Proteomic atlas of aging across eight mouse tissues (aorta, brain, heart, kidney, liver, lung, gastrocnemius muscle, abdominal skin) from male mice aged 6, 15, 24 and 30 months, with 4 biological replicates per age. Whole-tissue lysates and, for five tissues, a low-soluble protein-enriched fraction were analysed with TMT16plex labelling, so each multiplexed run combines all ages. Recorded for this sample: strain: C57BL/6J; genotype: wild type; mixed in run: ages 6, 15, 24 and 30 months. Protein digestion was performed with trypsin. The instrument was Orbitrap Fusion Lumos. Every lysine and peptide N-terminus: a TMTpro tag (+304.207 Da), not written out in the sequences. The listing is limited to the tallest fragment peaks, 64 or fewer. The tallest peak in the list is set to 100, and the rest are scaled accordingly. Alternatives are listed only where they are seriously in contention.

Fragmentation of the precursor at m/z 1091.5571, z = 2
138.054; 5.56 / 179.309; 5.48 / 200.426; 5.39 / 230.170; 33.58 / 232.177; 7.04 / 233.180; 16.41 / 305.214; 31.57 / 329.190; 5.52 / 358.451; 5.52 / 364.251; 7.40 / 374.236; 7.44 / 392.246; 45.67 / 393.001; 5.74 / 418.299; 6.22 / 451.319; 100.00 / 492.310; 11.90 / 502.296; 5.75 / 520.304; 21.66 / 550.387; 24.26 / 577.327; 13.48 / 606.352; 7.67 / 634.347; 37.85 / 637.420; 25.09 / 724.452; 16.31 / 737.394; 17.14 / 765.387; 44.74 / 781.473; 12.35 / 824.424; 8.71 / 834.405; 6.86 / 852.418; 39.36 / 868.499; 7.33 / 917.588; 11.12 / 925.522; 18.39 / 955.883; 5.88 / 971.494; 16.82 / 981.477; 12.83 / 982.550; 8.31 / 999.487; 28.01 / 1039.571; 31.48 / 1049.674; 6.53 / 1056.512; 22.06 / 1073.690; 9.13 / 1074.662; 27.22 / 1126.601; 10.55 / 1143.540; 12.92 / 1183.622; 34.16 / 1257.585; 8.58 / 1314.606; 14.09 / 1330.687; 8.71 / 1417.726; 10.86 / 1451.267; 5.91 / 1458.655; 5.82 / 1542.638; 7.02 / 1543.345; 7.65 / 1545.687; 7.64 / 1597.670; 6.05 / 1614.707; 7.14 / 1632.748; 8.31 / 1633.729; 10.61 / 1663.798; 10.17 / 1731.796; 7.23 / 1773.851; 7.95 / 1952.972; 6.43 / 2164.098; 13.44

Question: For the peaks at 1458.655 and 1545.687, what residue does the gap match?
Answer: The observed gap, 87.032, agrees with the residue mass of serine (S), 87.032.

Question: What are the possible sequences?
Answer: SQGGMSFGSGGGSGSSVK
Match confidence: 99%

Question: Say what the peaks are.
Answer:
* 451.319 = y(1)
* 392.246 = b(1)
* 765.387 = b(5)
* 852.418 = b(6)
* 634.347 = b(4)
* 1183.622 = y(11)
* 305.214 = tag ion
* 1039.571 = y(9)
* 999.487 = b(7)
* 637.420 = y(3)
* 550.387 = y(2)
* 1056.512 = b(8)
* 520.304 = b(2)
* 925.522 = y(7)
* 737.394 = a(5)
* 971.494 = a(7)
* 724.452 = y(4)
* 1314.606 = b(12)
* 577.327 = b(3)
* 1143.540 = b(9)
* 981.477 = b(7)-H2O
* 781.473 = y(5)
* 492.310 = a(2)
* 1417.726 = y(13)
* 1126.601 = y(10)
* 824.424 = a(6)
* 1330.687 = y(12)
* 1257.585 = b(11)
* 982.550 = y(8)
* 1773.851 = y(17)-NH3
* 606.352 = a(4)
* 1545.687 = b(15)
* 364.251 = a(1)
* 868.499 = y(6)
* 1731.796 = b(17)
* 1614.707 = b(16)-H2O
* 834.405 = b(6)-H2O
* 1458.655 = b(14)
* 502.296 = b(2)-H2O

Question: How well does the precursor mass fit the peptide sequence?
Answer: From the calculated m/z, 1091.5563, an error of +0.7 ppm follows.

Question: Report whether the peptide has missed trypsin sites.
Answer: Count: 0.

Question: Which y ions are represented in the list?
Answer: y1, y2, y3, y4, y5, y6, y7, y8, y9, y10, y11, y12 and y13.